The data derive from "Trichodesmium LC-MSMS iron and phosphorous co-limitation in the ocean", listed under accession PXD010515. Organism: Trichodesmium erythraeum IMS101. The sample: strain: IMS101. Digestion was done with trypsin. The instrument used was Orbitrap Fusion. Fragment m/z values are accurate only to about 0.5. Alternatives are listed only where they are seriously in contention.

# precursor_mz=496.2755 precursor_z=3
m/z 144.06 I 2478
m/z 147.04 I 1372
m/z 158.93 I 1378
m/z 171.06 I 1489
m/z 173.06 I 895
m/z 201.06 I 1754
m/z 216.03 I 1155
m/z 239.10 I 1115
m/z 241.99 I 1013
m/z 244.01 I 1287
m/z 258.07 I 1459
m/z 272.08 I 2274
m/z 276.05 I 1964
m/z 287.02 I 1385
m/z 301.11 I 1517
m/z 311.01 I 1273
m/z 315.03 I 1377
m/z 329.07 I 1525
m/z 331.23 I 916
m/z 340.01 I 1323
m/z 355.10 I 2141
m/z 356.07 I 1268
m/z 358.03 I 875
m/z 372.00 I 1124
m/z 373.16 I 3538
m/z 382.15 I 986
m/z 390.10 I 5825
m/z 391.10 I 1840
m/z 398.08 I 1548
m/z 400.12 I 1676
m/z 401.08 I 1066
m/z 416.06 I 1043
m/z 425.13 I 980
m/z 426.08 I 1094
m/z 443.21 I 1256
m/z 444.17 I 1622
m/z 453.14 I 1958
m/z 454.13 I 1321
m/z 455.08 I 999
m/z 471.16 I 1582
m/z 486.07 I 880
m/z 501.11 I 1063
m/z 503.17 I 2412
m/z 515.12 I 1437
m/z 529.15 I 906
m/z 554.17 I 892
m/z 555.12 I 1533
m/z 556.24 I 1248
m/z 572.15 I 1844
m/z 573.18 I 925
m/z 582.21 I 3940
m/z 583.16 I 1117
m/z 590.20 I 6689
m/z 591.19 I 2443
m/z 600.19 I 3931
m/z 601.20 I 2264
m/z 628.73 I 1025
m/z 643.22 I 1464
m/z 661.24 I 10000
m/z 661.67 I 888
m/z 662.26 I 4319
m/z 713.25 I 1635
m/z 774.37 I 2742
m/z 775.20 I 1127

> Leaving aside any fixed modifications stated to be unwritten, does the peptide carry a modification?
None.

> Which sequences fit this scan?
TGGIAAELIASINEK
Probability: 99%
Not ruled out: none close

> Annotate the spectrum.
147.04 → y1
276.05 → y2
390.10 → y3
503.17 → y4
590.20 → y5
661.24 → y6
774.37 → y7
444.17 → y8++
158.93 → b2
216.03 → b3
329.07 → b4
400.12 → b5
471.16 → b6
600.19 → b7
713.25 → b8
258.07 → y2-H2O
643.22 → y6-H2O
382.15 → b5-H2O
453.14 → b6-H2O
582.21 → b7-H2O
443.21 → a6
301.11 → a4 or b7++
391.10 → y3 isotope
583.16 → b7-H2O isotope
591.19 → y5 isotope
775.20 → y7 isotope

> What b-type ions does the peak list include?
b2, b3, b4, b5, b6, b7 and b8.

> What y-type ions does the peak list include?
y1, y2, y3, y4, y5, y6, y7 and y8.

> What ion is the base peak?
It is y6 at m/z 661.24: the last 6 residues (ASINEK), charge 1+.